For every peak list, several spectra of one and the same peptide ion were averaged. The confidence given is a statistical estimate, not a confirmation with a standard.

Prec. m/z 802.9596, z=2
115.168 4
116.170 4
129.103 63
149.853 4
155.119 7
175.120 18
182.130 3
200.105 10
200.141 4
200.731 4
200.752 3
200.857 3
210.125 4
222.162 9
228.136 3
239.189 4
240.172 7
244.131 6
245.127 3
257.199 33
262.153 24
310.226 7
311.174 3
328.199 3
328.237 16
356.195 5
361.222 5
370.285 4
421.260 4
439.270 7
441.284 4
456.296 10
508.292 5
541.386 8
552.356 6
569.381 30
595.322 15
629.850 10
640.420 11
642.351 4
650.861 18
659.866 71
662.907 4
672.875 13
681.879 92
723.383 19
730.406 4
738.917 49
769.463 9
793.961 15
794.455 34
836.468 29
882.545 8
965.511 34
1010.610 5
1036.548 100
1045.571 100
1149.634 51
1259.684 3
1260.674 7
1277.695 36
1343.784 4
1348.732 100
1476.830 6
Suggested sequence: KKAQIAELQSFVSR, confident
Elemental formula: C71H121N21O21
Calculated monoisotopic mass: 1603.9046 Da
Organism: Escherichia coli
Order taken from the database: none
Peak identities:
mz,ion
175.120,y1
200.105,int(AQ)
200.141,int(KA)
239.189,b2-H2O
240.172,b2-NH3
245.127,y2-NH3
257.199,b2
262.153,y2
310.226,b3-H2O
328.199,int(KAQ)
328.237,b3
361.222,y3
439.270,b4-NH3
441.284,int(KAQI)
456.296,b4
508.292,y4
541.386,a5
552.356,b5-NH3
569.381,b5
595.322,y5
640.420,b6
723.383,y6
730.406,y13-NH3 2+
738.917,y13 2+
769.463,b7
793.961,precursor-H2O 2+
794.455,precursor-NH3 2+
836.468,y7
882.545,b8
965.511,y8
1010.610,b9
1036.548,y9
1149.634,y10
1259.684,y11-H2O
1260.674,y11-NH3
1277.695,y11
1343.784,b12
1348.732,y12
1476.830,y13

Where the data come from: Sample from Escherichia coli. Precursor fragmentation: HCD.